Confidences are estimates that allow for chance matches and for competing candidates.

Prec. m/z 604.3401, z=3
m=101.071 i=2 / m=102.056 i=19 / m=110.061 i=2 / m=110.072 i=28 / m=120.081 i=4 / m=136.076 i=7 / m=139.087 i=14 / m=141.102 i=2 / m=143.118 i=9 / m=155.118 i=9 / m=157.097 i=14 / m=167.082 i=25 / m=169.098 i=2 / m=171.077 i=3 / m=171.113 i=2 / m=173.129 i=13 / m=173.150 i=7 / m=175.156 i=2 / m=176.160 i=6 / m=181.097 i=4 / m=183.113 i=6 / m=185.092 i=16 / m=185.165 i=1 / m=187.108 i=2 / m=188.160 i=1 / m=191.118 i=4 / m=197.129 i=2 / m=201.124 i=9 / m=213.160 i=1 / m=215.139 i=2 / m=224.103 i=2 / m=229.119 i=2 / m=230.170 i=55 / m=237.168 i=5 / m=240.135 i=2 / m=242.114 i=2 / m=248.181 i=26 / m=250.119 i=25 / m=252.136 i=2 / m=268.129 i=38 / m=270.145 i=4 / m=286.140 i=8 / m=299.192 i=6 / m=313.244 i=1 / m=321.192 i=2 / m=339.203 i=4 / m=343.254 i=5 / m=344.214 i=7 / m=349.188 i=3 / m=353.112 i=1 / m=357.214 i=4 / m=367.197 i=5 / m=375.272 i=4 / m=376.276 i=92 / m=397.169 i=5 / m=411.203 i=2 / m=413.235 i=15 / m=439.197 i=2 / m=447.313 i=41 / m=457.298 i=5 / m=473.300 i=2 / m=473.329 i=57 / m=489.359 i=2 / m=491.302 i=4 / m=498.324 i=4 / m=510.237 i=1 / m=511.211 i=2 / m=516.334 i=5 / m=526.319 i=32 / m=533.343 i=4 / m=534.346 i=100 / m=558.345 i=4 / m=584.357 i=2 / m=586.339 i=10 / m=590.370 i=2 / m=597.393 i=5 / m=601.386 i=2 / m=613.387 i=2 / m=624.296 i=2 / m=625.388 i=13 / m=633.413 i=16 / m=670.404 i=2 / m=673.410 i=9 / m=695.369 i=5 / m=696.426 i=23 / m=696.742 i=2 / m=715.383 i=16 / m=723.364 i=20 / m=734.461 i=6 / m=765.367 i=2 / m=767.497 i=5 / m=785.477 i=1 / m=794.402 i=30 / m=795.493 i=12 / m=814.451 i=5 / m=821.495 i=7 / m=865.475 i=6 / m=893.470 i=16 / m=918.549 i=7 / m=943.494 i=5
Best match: (tmt)-NS(ph)LVAVPSTVSAK(tmt), near certain
Modified residues: a TMT 6/10/11-plex tag on the N-terminus, phosphorylation on S2 and a TMT 6/10/11-plex tag on K13
Elemental formula: C71[13C]8H138N17[15N]2O26P
Monoisotopic mass: 1810.0007 Da
Precursor mass error: -1.2 ppm
Share of listed intensity explained: 63%
Backbone bonds with an ion: 12 of 12
Interpreted peaks: VA-CO internal = 143.118; PS-CO internal = 157.097; PS-H2O internal = 167.082; VS-H2O internal = 169.098; VA internal = 171.113; TV-CO internal = 173.129; TV-H2O internal = 183.113; PS internal = 185.092; LV-CO internal = 185.165; VS internal = 187.108; VP internal = 197.129; TV internal = 201.124; LV internal = 213.160; intact tag = 230.170; PST-H2O internal = 268.129; PST internal = 286.140; b1 = 344.214; y1 = 376.276; b2-H3PO4 = 413.235; y2 = 447.313; b2 = 511.211; y3-H2O = 516.334; b3-H3PO4 = 526.319; y3 = 534.346; b3 = 624.296; b4-H3PO4 = 625.388; y4 = 633.413; a4 = 695.369; b5-H3PO4 = 696.426; b4 = 723.364; y5 = 734.461; b5 = 794.402; b6-H3PO4 = 795.493; y6 = 821.495; a6 = 865.475; b6 = 893.470; y7 = 918.549

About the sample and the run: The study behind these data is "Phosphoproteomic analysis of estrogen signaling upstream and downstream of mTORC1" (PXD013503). The origin of the sample is Homo sapiens. The sample: strain: MCF-7; material: cells; mixed conditions: estrogen; estrogen plus rapamycin. For these measurements the instrument was Q Exactive.